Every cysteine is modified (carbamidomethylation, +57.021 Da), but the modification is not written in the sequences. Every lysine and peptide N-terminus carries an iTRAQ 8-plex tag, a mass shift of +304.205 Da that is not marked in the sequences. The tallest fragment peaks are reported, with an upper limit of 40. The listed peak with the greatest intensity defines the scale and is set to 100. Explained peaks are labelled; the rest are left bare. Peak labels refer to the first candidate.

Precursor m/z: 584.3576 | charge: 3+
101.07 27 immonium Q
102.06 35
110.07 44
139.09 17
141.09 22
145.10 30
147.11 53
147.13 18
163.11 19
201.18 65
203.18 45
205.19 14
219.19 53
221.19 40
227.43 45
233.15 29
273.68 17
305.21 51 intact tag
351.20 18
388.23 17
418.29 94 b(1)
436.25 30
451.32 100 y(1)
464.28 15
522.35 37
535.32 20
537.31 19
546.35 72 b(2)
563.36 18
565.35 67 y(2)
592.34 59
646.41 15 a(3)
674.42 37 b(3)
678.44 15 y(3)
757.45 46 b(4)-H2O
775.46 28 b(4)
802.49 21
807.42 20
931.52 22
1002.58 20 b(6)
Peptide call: LQQTLNALNK [firm, 99%]
Modifications: only the fixed ones
Calculated monoisotopic mass: 1750.0562 Da
Mass error: -3.0 ppm
Intensity explained: 40%
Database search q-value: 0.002
Precursor neutral mass: 1750.051 Da
Residues whose order the peaks leave open: L5-N6

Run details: The sample analysed here came from Capra hircus. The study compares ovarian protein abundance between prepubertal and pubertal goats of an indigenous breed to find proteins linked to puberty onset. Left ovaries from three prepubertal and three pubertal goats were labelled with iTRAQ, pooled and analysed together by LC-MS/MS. Recorded for this sample: strain: Anhui white goat; material: ovary; itraq mix: prepubertal and pubertal ovaries. Enzyme used for proteolysis: trypsin. Measurements were performed with Q Exactive HF as the instrument.